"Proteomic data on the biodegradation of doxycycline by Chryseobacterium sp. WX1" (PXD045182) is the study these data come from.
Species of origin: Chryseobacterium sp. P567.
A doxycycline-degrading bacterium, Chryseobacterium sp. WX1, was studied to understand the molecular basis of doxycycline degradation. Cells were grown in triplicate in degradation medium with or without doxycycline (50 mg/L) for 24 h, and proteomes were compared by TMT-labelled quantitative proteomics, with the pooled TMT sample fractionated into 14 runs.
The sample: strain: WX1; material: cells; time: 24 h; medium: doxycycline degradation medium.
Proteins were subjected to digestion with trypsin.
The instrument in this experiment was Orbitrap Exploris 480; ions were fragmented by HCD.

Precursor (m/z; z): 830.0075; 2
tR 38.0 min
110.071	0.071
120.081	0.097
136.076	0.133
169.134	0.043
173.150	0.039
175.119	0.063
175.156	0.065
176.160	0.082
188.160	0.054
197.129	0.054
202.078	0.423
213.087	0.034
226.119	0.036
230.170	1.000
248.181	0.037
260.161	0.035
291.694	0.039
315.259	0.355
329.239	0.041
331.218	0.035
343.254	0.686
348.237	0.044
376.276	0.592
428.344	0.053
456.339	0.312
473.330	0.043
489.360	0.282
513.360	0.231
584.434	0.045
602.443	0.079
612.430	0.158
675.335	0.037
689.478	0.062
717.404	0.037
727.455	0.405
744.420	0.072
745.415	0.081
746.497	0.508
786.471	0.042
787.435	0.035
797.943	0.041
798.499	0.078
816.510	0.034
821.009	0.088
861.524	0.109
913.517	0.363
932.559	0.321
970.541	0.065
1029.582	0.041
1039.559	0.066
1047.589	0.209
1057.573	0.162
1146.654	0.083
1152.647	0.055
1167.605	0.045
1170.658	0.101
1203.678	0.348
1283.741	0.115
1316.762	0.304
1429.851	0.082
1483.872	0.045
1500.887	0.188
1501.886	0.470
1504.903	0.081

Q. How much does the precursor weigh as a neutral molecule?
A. From (m/z − 1.00728) × 2 we get 1658.000 Da.

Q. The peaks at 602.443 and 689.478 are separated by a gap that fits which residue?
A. The gap amounts to 87.035; the matching residue is serine (S) at residue mass 87.032.

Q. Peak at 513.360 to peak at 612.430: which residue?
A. Here the gap is 99.070, a match for valine (V) with its residue mass of 99.068.

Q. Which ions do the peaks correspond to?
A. whole tag at 230.170; a_1 at 315.259; b_1 at 343.254; y_1 at 376.276; a_2 at 428.344; b_2 at 456.339; y_2 at 489.360; b_3 at 513.360; y_3-H2O at 584.434; y_3 at 602.443; b_4 at 612.430; y_4 at 689.478; b_5 at 727.455; y_5 at 746.497; b_6 at 798.499; precursor-H2O^2 at 821.009; y_6 at 861.524; b_7 at 913.517; y_7 at 932.559; b_8 at 970.541; y_8-H2O at 1029.582; b_9-H2O at 1039.559; y_8 at 1047.589; b_9 at 1057.573; y_9 at 1146.654; b_10-H2O at 1152.647; b_10 at 1170.658; y_10 at 1203.678; b_11 at 1283.741; y_11 at 1316.762

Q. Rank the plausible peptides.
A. [TMT6plex]-IIGVDADGSILK[TMT6plex] (confidence 99%)